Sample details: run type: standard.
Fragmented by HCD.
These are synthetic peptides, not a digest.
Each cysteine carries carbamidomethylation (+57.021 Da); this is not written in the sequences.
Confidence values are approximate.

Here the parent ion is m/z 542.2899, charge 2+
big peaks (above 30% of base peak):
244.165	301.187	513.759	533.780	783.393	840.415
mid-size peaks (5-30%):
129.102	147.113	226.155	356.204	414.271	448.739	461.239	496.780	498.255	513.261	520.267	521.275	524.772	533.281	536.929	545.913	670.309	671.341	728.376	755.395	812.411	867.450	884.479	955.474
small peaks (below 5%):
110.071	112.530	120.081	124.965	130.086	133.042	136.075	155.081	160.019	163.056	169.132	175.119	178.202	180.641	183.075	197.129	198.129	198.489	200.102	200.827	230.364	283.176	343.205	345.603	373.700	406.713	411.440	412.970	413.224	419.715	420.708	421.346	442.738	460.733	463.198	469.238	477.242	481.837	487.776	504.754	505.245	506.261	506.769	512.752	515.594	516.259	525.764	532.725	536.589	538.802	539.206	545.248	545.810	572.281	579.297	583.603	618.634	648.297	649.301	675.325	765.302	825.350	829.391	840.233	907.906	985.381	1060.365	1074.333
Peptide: AQRGPCLGPK - very strong, 99%
Modifications: only the fixed ones
Chemical formula: C45H78N16O13S
Mass error: -0.2 ppm
Intensity explained: 53%
Backbone bonds with an ion: 8 of 9
What each peak is: y1-H2O 129.102, y1-NH3 130.086, C(cam) immonium 133.042, y1 147.113, int. GP 155.081, b2-NH3 183.075, b2 200.102, y2-H2O 226.155, y2 244.165, y3-H2O 283.176, y3 301.187, b3 356.204, b4 413.224, y4 414.271, b8 2+ 420.708, y8 2+ 442.738, b9 2+ 469.238, y9-NH3 2+ 498.255, y9 2+ 506.769, parent-H2O 2+ 533.281, parent-NH3 2+ 533.780, b6 670.309, y7 728.376, a7 755.395, b7 783.393, b8 840.415, y8-NH3 867.450, y8 884.479